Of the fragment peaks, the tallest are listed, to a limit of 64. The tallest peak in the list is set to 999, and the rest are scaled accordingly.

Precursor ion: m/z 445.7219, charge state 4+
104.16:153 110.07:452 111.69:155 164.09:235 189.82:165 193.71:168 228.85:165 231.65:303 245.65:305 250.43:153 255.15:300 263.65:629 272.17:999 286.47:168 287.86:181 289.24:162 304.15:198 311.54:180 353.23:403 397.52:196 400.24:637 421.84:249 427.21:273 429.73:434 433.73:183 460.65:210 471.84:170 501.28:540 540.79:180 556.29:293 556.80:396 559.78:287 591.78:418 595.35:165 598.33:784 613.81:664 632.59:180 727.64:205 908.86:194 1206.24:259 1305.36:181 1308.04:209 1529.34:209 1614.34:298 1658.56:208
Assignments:
  272.17 y2 +PR
  400.24 y3 +Q
  501.28 y4 +T
  598.33 y5 +P
  556.29 y9 2+
  613.81 y10 2+ +D
  304.15 b2 +RM[+15.9949]
  591.78 b9 2+
  427.21 b10 3+ +P
  255.15 y2-NH3
  353.23 b3-CH4SO
  429.73 parent-CH4SO 4+
  110.07 H immonium
  556.80 y9 2+ isotope
ID: RM[+15.9949]LHDNRNEPTQPR (very likely)
Modified residues: oxidation on M2; Formula: C71H118N28O24S; Mass error: -0.5 ppm; Explained intensity: 50%; From protein: PDZ and LIM domain protein 3 (PDLIM3, Q53GG5); Protein positions: 235-248; Taxon: Homo sapiens; Neutral mass: 1778.858 Da

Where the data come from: The sample is from Homo sapiens. Method used for fragmentation: HCD.